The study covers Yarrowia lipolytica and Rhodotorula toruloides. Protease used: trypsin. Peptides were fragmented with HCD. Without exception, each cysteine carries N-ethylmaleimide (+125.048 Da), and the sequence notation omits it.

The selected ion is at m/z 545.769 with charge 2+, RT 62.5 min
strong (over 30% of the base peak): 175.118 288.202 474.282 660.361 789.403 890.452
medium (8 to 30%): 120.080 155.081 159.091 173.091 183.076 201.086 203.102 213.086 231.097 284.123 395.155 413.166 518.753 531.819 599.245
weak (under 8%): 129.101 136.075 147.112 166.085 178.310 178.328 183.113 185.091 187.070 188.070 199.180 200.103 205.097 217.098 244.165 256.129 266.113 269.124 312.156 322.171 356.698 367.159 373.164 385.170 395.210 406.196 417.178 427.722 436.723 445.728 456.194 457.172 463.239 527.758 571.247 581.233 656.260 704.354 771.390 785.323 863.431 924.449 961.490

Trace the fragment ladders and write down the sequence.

In neutral form, the 2+ precursor at m/z 545.769 has a mass of 1089.523 Da.

y series, C-terminal residue first, counted from water plus a proton (19.018):
y1 175.118: +156.100 = R
y2 288.202: +113.084 = L/I
y3 474.282: +186.080 = W
y4 660.361: +186.079 = W
y5 789.403: +129.042 = E
y6 890.452: +101.049 = T
y7 961.490: +71.038 = A
Delta (MH+ - last y): 129.04 = E

With a calculated mass of 1089.524 Da, EATEWWLR is the matched peptide. Telling L from I takes more than these masses.

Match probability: 99%
Matched peaks:
159.091  immonium W
173.091  a2
175.118  y1
183.076  b2-H2O
201.086  b2
203.102  int TE-CO
213.086  int TE-H2O
231.097  int TE
284.123  b3-H2O
288.202  y2
322.171  y4-NH3++
373.164  int WW
395.210  y5++
413.166  b4-H2O
417.178  int TEW
436.723  y6-H2O++
445.728  y6++
474.282  y3
599.245  b5-H2O
660.361  y4
771.390  y5-H2O
785.323  b6-H2O
789.403  y5
890.452  y6
961.490  y7